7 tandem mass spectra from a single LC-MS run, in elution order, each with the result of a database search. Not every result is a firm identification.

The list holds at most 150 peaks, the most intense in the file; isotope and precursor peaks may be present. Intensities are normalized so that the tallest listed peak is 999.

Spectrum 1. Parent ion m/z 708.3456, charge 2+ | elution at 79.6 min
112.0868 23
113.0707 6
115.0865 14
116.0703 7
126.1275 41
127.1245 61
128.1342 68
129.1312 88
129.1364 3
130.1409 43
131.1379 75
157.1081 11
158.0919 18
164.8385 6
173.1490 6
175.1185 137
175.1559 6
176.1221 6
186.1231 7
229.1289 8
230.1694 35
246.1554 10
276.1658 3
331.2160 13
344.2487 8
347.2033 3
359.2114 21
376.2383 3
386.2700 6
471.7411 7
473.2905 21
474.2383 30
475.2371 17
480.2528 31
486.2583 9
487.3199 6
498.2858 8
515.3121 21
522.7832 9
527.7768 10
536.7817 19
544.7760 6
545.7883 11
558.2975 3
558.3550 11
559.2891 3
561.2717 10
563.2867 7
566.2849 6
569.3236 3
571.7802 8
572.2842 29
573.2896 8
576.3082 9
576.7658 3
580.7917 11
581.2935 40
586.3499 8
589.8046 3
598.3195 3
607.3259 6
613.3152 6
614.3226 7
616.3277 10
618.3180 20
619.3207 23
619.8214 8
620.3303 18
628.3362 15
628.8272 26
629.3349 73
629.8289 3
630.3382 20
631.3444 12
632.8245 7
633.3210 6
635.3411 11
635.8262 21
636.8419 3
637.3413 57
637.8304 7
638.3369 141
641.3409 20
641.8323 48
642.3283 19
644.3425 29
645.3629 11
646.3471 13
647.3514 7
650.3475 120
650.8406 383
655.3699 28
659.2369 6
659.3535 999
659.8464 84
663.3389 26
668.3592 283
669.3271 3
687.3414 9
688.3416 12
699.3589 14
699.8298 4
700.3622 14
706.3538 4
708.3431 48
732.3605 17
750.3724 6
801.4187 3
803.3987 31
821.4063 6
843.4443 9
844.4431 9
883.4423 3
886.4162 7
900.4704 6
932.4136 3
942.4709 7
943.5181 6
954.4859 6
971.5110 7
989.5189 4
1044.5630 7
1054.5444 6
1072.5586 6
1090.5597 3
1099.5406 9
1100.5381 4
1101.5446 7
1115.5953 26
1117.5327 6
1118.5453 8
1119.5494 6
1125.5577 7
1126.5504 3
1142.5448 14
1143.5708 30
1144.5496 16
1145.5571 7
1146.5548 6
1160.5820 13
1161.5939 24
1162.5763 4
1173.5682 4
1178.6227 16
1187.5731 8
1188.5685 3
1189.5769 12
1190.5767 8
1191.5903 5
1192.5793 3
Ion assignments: 112.0868 [imm(R-NH3)]; 126.1275 [reporter]; 127.1245 [reporter]; 128.1342 [reporter]; 129.1312 [reporter]; 129.1364 [reporter]; 130.1409 [reporter]; 131.1379 [reporter]; 157.1081 [y1-H2O]; 158.0919 [y1-NH3]; 175.1185 [y1]; 176.1221 [y1 isotope]; 229.1289 [y2-NH3]; 230.1694 [cleaved tag]; 246.1554 [y2]; 331.2160 [a1]; 347.2033 [y3]; 359.2114 [b1]; 480.2528 [y10-H3PO4^2]; 486.2583 [b8-H3PO4^2]; 487.3199 [a2]; 498.2858 [b2-NH3]; 515.3121 [b2]; 536.7817 [b9-H3PO4^2]; 558.2975 [y6-H2O]; 558.3550 [a3]; 569.3236 [b3-NH3]; 576.3082 [y6]; 576.7658 [b9-H2O^2]; 586.3499 [b3]; 655.3699 [b4-H3PO4]; 659.3535 [prec-H3PO4^2]; 663.3389 [y7]; 699.8298 [prec-NH3^2]; 708.3431 [prec^2]; 732.3605 [y8-H3PO4]; 803.3987 [y9-H3PO4]; 843.4443 [b6-H3PO4]; 844.4431 [b6-H3PO4 isotope]; 900.4704 [b7-H3PO4]; 971.5110 [b8-H3PO4]; 1072.5586 [b9-H3PO4]
Proposed sequence: [TMT6plex]-ERAS[Phospho]STGATAR
Estimated confidence: 95%
Also possible: none

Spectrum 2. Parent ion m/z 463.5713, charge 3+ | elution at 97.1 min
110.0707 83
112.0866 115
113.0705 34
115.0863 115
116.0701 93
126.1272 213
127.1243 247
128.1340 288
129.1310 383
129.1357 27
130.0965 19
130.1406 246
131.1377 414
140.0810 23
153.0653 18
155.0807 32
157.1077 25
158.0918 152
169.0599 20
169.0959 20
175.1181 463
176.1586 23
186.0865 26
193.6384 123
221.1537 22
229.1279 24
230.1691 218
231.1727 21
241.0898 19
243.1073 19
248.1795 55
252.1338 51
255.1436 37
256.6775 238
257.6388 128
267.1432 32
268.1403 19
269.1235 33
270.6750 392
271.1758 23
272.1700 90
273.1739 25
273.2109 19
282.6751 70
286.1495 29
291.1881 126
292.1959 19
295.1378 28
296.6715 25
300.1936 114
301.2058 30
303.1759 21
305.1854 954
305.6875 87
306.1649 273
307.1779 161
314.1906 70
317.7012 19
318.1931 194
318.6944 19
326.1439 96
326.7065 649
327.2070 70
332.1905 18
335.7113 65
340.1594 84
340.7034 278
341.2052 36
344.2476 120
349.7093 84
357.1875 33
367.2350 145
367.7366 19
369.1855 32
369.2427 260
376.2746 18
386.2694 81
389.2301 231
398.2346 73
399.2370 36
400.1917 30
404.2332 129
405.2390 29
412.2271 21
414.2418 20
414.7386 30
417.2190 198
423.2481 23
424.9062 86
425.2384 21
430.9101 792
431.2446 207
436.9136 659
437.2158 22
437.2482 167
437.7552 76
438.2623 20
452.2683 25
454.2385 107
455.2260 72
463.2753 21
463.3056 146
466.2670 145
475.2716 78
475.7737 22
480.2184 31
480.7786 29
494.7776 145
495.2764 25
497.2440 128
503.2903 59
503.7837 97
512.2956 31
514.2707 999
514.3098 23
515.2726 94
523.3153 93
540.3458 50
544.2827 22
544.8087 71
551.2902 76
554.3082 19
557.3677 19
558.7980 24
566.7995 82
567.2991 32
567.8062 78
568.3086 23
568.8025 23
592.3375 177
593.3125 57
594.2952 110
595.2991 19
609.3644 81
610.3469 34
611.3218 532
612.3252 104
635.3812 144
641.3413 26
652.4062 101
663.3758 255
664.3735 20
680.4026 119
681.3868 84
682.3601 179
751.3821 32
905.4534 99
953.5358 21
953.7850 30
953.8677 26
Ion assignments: 112.0866 [imm(R-NH3)]; 126.1272 [reporter]; 127.1243 [reporter]; 128.1340 [reporter]; 129.1310 [reporter]; 129.1357 [reporter]; 130.1406 [reporter]; 131.1377 [reporter]; 155.0807 [internal PG]; 157.1077 [y1-H2O]; 158.0918 [y1-NH3]; 169.0959 [internal AP]; 175.1181 [y1]; 186.0865 [internal GQ]; 193.6384 [b1^2]; 230.1691 [cleaved tag]; 231.1727 [cleaved tag isotope]; 243.1073 [internal GGQ]; 252.1338 [internal PPG]; 257.6388 [y5^2]; 270.6750 [b3^2]; 271.1758 [b3^2 isotope]; 286.1495 [y2-NH3]; 303.1759 [y2]; 305.1854 [b4-H3PO4^2]; 305.6875 [b4-H3PO4^2 isotope]; 306.1649 [y6^2]; 340.1594 [internal PGGQ]; 340.7034 [b5-H3PO4^2]; 341.2052 [b5-H3PO4^2 isotope]; 386.2694 [b1]; 389.2301 [b6-H3PO4^2]; 400.1917 [y4-NH3]; 417.2190 [y4]; 430.9101 [prec-H3PO4^3]; 431.2446 [prec-H3PO4^3 isotope]; 437.7552 [b7-H3PO4^2]; 466.2670 [b8-H3PO4^2]; 494.7776 [b9-H3PO4^2]; 495.2764 [b9-H3PO4^2 isotope]; 497.2440 [y5-NH3]; 514.2707 [y5]; 515.2726 [y5 isotope]; 523.3153 [b3-NH3]; 540.3458 [b3]; 594.2952 [y6-NH3]; 595.2991 [y6-NH3 isotope]; 609.3644 [b4-H3PO4]; 611.3218 [y6]; 612.3252 [y6 isotope]; 680.4026 [b5-H3PO4]; 682.3601 [y7]; 751.3821 [y8-H3PO4]; 905.4534 [y10-H3PO4]
Proposed sequence: [TMT6plex]-RPGS[Phospho]APPGGQR
Estimated confidence: 99%
Also possible: none

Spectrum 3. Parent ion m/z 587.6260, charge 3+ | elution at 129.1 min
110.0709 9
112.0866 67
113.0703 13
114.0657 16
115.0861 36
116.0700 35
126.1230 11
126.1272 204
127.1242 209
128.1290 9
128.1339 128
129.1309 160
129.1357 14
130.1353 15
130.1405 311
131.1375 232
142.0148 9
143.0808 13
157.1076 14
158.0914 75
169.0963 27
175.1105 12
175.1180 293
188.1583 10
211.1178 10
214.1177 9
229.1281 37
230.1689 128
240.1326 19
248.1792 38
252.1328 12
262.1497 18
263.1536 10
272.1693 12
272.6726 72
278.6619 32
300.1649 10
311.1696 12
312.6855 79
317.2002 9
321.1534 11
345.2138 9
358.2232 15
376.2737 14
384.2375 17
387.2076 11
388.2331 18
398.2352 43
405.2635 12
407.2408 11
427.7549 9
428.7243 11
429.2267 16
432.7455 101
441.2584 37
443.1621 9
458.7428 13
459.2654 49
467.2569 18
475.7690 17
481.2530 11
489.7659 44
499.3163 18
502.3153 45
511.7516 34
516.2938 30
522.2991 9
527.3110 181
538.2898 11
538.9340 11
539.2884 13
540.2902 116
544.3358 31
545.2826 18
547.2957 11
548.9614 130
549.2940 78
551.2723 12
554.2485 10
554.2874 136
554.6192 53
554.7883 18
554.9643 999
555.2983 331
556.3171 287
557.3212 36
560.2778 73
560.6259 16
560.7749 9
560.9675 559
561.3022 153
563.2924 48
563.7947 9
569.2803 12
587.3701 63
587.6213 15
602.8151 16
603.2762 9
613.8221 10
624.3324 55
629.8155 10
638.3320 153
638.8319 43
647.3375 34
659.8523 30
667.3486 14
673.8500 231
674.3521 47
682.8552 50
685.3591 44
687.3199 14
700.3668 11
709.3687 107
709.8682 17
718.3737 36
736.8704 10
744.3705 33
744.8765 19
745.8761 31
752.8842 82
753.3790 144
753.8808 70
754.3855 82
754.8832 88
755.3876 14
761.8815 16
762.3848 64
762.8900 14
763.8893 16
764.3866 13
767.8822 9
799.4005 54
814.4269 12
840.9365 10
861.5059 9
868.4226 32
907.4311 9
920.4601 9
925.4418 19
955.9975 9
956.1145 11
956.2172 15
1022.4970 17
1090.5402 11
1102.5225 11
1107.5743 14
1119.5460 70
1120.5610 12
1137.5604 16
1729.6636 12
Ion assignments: 112.0866 [imm(R-NH3)]; 115.0861 [internal AA-CO]; 126.1230 [reporter]; 126.1272 [reporter]; 127.1242 [reporter]; 128.1290 [reporter]; 128.1339 [reporter]; 129.1309 [reporter]; 129.1357 [reporter]; 130.1353 [reporter]; 130.1405 [reporter]; 131.1375 [reporter]; 143.0808 [internal AA]; 157.1076 [y1-H2O]; 158.0914 [y1-NH3]; 169.0963 [internal PA]; 175.1180 [y1]; 214.1177 [internal AAA]; 229.1281 [y2-NH3]; 230.1689 [cleaved tag]; 240.1326 [internal PAA]; 252.1328 [internal PPG]; 272.6726 [b3^2]; 278.6619 [y6^2]; 300.1649 [y3-NH3]; 311.1696 [internal PAAA]; 312.6855 [b4-NH3^2]; 317.2002 [b1]; 388.2331 [b2]; 398.2352 [b6^2]; 432.7455 [b7-H3PO4^2]; 459.2654 [y5]; 489.7659 [b8-H3PO4^2]; 511.7516 [y11-H3PO4^2]; 527.3110 [b3-NH3]; 539.2884 [y6-NH3]; 544.3358 [b3]; 554.2874 [b9-H3PO4^2]; 554.7883 [b9-H3PO4^2 isotope]; 554.9643 [prec-H3PO4^3]; 555.2983 [prec-H3PO4^3 isotope]; 556.3171 [y6]; 557.3212 [y6 isotope]; 560.2778 [y12-H3PO4^2]; 560.7749 [y12-H3PO4^2 isotope]; 587.6213 [prec^3]; 602.8151 [b10-H3PO4^2]; 603.2762 [b9^2]; 638.3320 [b11-H3PO4^2]; 638.8319 [b11-H3PO4^2 isotope]; 667.3486 [y7-H2O]; 673.8500 [b12-H3PO4^2]; 674.3521 [b12-H3PO4^2 isotope]; 685.3591 [y7]; 687.3199 [b11^2]; 709.3687 [b13-H3PO4^2]; 709.8682 [b13-H3PO4^2 isotope]; 799.4005 [y8]; 868.4226 [y9-H3PO4]; 925.4418 [y10-H3PO4]; 1022.4970 [y11-H3PO4]; 1107.5743 [b9-H3PO4]; 1119.5460 [y12-H3PO4]
Proposed sequence: [TMT6plex]-SARPPGS[Phospho]NEPAAAAR
Estimated confidence: 99%
Also possible: none

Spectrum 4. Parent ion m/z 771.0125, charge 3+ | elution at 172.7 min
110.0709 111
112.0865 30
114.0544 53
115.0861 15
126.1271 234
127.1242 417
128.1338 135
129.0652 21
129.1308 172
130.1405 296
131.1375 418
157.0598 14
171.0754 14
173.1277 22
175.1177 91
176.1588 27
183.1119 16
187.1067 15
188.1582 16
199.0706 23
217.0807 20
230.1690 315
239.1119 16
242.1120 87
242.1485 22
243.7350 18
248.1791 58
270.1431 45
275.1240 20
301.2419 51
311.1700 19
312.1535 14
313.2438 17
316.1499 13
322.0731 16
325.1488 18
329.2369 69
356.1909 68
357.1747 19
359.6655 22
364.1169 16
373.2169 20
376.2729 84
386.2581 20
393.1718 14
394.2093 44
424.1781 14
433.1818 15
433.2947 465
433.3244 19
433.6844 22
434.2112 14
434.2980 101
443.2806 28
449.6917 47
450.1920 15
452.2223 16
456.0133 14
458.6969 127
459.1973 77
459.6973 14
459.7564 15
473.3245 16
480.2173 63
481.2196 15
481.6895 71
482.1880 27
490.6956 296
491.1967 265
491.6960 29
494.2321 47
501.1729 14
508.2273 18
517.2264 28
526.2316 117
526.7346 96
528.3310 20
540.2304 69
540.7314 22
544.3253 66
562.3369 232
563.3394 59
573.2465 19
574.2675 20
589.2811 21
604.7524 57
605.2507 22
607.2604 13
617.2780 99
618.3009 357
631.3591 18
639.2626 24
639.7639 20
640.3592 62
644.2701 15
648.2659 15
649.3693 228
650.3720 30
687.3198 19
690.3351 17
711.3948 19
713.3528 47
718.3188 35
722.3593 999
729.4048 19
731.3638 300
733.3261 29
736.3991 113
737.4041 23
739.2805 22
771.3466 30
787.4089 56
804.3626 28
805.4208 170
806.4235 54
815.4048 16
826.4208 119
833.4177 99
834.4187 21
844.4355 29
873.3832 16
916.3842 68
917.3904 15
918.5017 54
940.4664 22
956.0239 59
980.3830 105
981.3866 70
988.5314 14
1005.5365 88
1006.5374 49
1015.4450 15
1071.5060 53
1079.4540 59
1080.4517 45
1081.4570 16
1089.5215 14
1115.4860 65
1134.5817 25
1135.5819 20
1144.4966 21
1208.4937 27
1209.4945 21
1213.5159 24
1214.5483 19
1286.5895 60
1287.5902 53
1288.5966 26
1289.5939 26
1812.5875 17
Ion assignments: 110.0709 [imm(H)]; 114.0544 [b1]; 126.1271 [reporter]; 127.1242 [reporter]; 128.1338 [reporter]; 129.1308 [reporter]; 130.1405 [reporter]; 131.1375 [reporter]; 230.1690 [cleaved tag]; 242.1120 [b2]; 316.1499 [internal VES]; 325.1488 [b3-H2O]; 359.6655 [b6^2]; 364.1169 [internal TM[Oxidation]D]; 376.2729 [y1]; 424.1781 [b7-H2O^2]; 433.1818 [b7^2]; 433.2947 [y2]; 452.2223 [a4]; 459.7564 [y7-H3PO4^2]; 480.2173 [b4]; 481.2196 [b4 isotope]; 481.6895 [b8-H2O^2]; 482.1880 [b8-H2O^2 isotope]; 490.6956 [b8^2]; 491.1967 [b8^2 isotope]; 491.6960 [b8^2 2nd isotope]; 501.1729 [internal HTM[Oxidation]D]; 540.2304 [b9^2]; 540.7314 [b9^2 isotope]; 544.3253 [y3-H2O]; 562.3369 [y3]; 563.3394 [y3 isotope]; 589.2811 [a5]; 604.7524 [b10^2]; 605.2507 [b10^2 isotope]; 617.2780 [b5]; 631.3591 [y4-H2O]; 639.2626 [b11-H2O^2]; 639.7639 [b11-H2O^2 isotope]; 648.2659 [b11^2]; 649.3693 [y4]; 650.3720 [y4 isotope]; 718.3188 [b6]; 733.3261 [y17^3]; 736.3991 [y5]; 737.4041 [y5 isotope]; 805.4208 [y6-H3PO4]; 806.4235 [y6-H3PO4 isotope]; 916.3842 [b8-CH4SO]; 917.3904 [b8-CH4SO isotope]; 918.5017 [y7-H3PO4]; 980.3830 [b8]; 981.3866 [b8 isotope]; 1005.5365 [y8-H3PO4]; 1006.5374 [y8-H3PO4 isotope]; 1079.4540 [b9]; 1080.4517 [b9 isotope]; 1081.4570 [b9 2nd isotope]; 1134.5817 [y9-H3PO4]; 1135.5819 [y9-H3PO4 isotope]; 1144.4966 [b10-CH4SO]; 1208.4937 [b10]; 1209.4945 [b10 isotope]; 1214.5483 [y9-H2O]
Proposed sequence: [Acetyl]-AQTHHTM[Oxidation]DVESLS[Phospho]SSEGK[TMT6plex]
Estimated confidence: 90%
Also possible: [Acetyl]-AQTHHTM[Oxidation]DVES[Phospho]LSSSEGK[TMT6plex] (confidence 5%)
The peaks do not settle the modification site.

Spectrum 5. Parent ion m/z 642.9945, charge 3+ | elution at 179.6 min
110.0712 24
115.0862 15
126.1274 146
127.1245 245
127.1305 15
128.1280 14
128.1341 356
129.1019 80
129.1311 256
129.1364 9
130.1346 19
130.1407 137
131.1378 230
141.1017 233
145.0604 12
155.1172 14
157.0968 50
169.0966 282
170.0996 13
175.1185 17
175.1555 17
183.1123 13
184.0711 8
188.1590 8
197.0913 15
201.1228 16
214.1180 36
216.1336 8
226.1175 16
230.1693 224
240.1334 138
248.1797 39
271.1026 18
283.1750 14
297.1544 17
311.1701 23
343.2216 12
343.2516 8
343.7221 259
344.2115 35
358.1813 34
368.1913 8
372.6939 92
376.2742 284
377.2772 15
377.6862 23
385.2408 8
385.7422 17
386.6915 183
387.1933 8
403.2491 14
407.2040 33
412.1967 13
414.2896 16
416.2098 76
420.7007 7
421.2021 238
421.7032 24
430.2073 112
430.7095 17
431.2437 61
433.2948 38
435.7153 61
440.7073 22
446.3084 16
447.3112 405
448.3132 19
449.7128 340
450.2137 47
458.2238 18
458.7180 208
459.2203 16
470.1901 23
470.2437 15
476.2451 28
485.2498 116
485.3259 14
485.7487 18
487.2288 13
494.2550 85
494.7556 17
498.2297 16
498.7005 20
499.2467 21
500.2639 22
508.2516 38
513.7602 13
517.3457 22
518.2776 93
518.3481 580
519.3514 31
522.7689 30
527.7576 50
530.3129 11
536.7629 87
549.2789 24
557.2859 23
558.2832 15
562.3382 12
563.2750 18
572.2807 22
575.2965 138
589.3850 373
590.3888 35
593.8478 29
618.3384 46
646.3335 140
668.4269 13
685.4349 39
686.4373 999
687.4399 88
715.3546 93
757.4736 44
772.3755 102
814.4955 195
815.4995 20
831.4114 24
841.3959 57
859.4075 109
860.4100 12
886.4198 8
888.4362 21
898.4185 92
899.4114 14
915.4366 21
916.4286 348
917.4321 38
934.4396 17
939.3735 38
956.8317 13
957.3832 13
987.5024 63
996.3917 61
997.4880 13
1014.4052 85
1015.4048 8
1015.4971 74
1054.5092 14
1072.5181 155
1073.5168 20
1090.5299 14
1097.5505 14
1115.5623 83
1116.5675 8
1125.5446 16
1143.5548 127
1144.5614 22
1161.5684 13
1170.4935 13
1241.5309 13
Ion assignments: 126.1274 [reporter]; 127.1245 [reporter]; 127.1305 [reporter]; 128.1280 [reporter]; 128.1341 [reporter]; 129.1019 [internal GV-CO]; 129.1311 [reporter]; 129.1364 [reporter]; 130.1346 [reporter]; 130.1407 [reporter]; 131.1378 [reporter]; 141.1017 [internal AP-CO]; 145.0604 [internal SG]; 157.0968 [internal GV]; 169.0966 [internal AP]; 170.0996 [internal AP isotope]; 214.1180 [internal GVG]; 226.1175 [internal GAP]; 230.1693 [cleaved tag]; 240.1334 [internal APA]; 297.1544 [internal GAPA]; 311.1701 [internal APAA]; 343.7221 [y5^2]; 344.2115 [b1]; 376.2742 [y1]; 377.2772 [y1 isotope]; 403.2491 [a2]; 431.2437 [b2]; 447.3112 [y2]; 448.3132 [y2 isotope]; 500.2639 [b3-H2O]; 518.2776 [b3]; 518.3481 [y3]; 519.3514 [y3 isotope]; 557.2859 [b4-H2O]; 575.2965 [b4]; 589.3850 [y4]; 590.3888 [y4 isotope]; 618.3384 [a5]; 646.3335 [b5]; 686.4373 [y5]; 687.4399 [y5 isotope]; 715.3546 [b6-H3PO4]; 757.4736 [y6]; 772.3755 [b7-H3PO4]; 814.4955 [y7]; 815.4995 [y7 isotope]; 859.4075 [b8-H3PO4]; 860.4100 [b8-H3PO4 isotope]; 916.4286 [b9-H3PO4]; 917.4321 [b9-H3PO4 isotope]; 939.3735 [b8-H2O]; 957.3832 [b8]; 996.3917 [b9-H2O]; 1014.4052 [b9]; 1015.4048 [b9 isotope]; 1015.4971 [b10-H3PO4]; 1072.5181 [b11-H3PO4]; 1073.5168 [b11-H3PO4 isotope]; 1143.5548 [b12-H3PO4]; 1144.5614 [b12-H3PO4 isotope]; 1170.4935 [b11]; 1241.5309 [b12]
Proposed sequence: [TMT6plex]-NSSGAS[Phospho]GSGVGAPAAAK[TMT6plex]
Estimated confidence: 99%
Also possible: none

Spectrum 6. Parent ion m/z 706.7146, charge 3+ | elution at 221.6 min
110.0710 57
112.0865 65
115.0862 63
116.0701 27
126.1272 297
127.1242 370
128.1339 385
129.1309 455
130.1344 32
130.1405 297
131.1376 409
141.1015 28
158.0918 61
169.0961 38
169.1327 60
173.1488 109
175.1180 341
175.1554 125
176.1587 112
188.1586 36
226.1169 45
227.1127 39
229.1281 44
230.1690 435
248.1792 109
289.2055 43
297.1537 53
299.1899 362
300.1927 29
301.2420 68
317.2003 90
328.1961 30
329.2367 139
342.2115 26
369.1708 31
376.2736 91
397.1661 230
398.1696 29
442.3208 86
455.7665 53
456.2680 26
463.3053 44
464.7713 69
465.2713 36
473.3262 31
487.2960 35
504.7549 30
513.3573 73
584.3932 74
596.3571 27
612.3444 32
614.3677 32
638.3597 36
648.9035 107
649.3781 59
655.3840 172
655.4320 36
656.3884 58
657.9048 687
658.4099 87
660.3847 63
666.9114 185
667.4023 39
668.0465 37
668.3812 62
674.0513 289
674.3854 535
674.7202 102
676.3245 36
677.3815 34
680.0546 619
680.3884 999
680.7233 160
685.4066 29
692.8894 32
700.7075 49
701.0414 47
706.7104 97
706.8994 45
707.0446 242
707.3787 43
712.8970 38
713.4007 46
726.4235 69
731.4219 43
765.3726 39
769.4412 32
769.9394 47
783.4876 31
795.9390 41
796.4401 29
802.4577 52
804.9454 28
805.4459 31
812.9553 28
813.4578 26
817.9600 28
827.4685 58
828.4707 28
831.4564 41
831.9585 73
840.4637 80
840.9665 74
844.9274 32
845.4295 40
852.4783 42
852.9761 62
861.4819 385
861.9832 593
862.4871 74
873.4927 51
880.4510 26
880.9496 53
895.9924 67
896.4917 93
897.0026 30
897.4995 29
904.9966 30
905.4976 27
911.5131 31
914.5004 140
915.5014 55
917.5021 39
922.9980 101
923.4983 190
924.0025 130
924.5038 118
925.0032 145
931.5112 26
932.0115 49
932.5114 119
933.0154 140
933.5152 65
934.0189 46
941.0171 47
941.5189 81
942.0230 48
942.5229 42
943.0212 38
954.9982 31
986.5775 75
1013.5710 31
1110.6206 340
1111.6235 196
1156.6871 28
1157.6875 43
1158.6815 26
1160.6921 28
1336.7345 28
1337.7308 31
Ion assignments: 112.0865 [imm(R-NH3)]; 126.1272 [reporter]; 127.1242 [reporter]; 128.1339 [reporter]; 129.1309 [reporter]; 130.1344 [reporter]; 130.1405 [reporter]; 131.1376 [reporter]; 158.0918 [y1-NH3]; 175.1180 [y1]; 226.1169 [internal PAG]; 229.1281 [y2-NH3]; 230.1690 [cleaved tag]; 297.1537 [internal APAG]; 328.1961 [y7^2]; 342.2115 [y3-NH3]; 369.1708 [a1]; 397.1661 [b1]; 398.1696 [b1 isotope]; 455.7665 [b7-H3PO4^2]; 456.2680 [b7-H3PO4^2 isotope]; 487.2960 [y5]; 504.7549 [b7^2]; 596.3571 [b4-H3PO4]; 612.3444 [internal PSLASR]; 638.3597 [y7-NH3]; 655.3840 [y7]; 656.3884 [y7 isotope]; 668.3812 [y14-H2O^2]; 674.0513 [prec-H3PO4^3]; 674.3854 [prec-H3PO4^3 isotope]; 674.7202 [prec-H3PO4^3 2nd isotope]; 676.3245 [b4-H2O]; 677.3815 [y14^2]; 700.7075 [prec-H2O^3]; 701.0414 [prec-H2O^3 isotope]; 706.7104 [prec^3]; 707.0446 [prec^3 isotope]; 707.3787 [prec^3 2nd isotope]; 712.8970 [y15^2]; 713.4007 [y15^2 isotope]; 726.4235 [y8]; 765.3726 [b5]; 769.4412 [y16^2]; 769.9394 [y16^2 isotope]; 795.9390 [b15-H3PO4^2]; 796.4401 [b15-H3PO4^2 isotope]; 812.9553 [y17^2]; 813.4578 [y17^2 isotope]; 827.4685 [y9]; 828.4707 [y9 isotope]; 831.4564 [b16-H3PO4^2]; 831.9585 [b16-H3PO4^2 isotope]; 844.9274 [b15^2]; 845.4295 [b15^2 isotope]; 852.4783 [y18-H2O^2]; 852.9761 [y18-NH3^2]; 861.4819 [y18^2]; 861.9832 [y18^2 isotope]; 862.4871 [y18^2 2nd isotope]; 880.4510 [b16^2]; 880.9496 [b16^2 isotope]; 896.4917 [y10-H2O]; 897.4995 [y10-H2O isotope]; 914.5004 [y10]; 915.5014 [y10 isotope]; 1013.5710 [y11]; 1110.6206 [y12]; 1111.6235 [y12 isotope]; 1336.7345 [y14-NH3]; 1337.7308 [y14-NH3 isotope]
Proposed sequence: [TMT6plex]-S[Phospho]PSLASRPVSTAPAGALAR
Estimated confidence: 99%
Also possible: none

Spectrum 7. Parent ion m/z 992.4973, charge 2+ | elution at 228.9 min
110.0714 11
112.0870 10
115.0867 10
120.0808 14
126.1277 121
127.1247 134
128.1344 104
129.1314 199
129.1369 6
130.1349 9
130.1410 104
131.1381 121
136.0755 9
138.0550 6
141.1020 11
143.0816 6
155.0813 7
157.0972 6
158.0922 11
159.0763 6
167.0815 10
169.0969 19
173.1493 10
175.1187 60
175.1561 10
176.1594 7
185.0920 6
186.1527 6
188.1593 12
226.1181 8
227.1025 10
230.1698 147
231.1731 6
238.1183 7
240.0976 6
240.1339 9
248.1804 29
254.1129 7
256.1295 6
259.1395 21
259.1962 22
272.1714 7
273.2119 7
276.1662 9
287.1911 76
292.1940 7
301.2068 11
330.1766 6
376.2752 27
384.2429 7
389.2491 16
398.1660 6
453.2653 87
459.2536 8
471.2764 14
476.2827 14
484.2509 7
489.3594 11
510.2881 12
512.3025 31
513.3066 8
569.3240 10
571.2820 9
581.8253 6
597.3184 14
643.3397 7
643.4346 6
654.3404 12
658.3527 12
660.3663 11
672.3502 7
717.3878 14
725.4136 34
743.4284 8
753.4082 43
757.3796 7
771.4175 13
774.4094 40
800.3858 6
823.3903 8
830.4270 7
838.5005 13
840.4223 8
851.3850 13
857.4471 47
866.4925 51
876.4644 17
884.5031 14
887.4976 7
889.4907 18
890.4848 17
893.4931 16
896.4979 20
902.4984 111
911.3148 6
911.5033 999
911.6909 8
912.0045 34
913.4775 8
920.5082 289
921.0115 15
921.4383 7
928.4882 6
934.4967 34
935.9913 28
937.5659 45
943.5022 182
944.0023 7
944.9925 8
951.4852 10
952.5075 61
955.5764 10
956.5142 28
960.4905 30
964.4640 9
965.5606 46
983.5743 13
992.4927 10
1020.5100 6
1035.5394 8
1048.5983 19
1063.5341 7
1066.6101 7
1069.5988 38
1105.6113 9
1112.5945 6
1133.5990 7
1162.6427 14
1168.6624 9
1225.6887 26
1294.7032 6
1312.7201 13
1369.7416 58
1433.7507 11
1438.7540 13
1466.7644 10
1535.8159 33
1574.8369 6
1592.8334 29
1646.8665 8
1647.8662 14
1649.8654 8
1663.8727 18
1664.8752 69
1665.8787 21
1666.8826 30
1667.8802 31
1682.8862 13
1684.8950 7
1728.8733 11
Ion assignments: 112.0870 [imm(R-NH3)]; 126.1277 [reporter]; 127.1247 [reporter]; 128.1344 [reporter]; 129.1314 [reporter]; 129.1369 [reporter]; 130.1349 [reporter]; 130.1410 [reporter]; 131.1381 [reporter]; 158.0922 [y1-NH3]; 175.1187 [y1]; 230.1698 [cleaved tag]; 231.1731 [cleaved tag isotope]; 259.1395 [y2-NH3]; 259.1962 [a1]; 276.1662 [y2]; 287.1911 [b1]; 384.2429 [b2]; 389.2491 [y3]; 453.2653 [b3-H3PO4]; 459.2536 [y4-NH3]; 476.2827 [y4]; 510.2881 [b4-H3PO4]; 597.3184 [b5-H3PO4]; 643.3397 [y6-NH3]; 654.3404 [b6-H3PO4]; 660.3663 [y6]; 717.3878 [y7]; 753.4082 [b7-H3PO4]; 757.3796 [y8-NH3]; 774.4094 [y8]; 823.3903 [a7]; 851.3850 [b7]; 857.4471 [y9-CH4SO]; 866.4925 [b8-H3PO4]; 921.4383 [y9]; 943.5022 [prec-H3PO4^2]; 944.0023 [prec-H3PO4^2 isotope]; 956.5142 [y10-CH4SO]; 960.4905 [prec-CH4SO^2]; 964.4640 [b8]; 965.5606 [b9-H3PO4]; 992.4927 [prec^2]; 1020.5100 [y10]; 1035.5394 [a9]; 1063.5341 [b9]; 1069.5988 [y11-CH4SO]; 1112.5945 [b10-H3PO4]; 1133.5990 [y11]; 1168.6624 [y12-CH4SO]; 1225.6887 [y13-CH4SO]; 1312.7201 [y14-CH4SO]; 1369.7416 [y15-CH4SO]; 1433.7507 [y15]
Proposed sequence: [TMT6plex]-GPS[Phospho]GSGVLVM[Oxidation]GGPSSLTR
Estimated confidence: 70%
Also possible: [TMT6plex]-GPSGS[Phospho]GVLVM[Oxidation]GGPSSLTR (confidence 25%)
The peaks do not settle the modification site.

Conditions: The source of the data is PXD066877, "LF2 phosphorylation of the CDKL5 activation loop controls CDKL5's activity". Biological source: Chlamydomonas reinhardtii. Sample details: method: TMT 6-plex, Q Exactive Plus. Proteins were proteolysed with trypsin. The spectra were recorded with HCD fragmentation.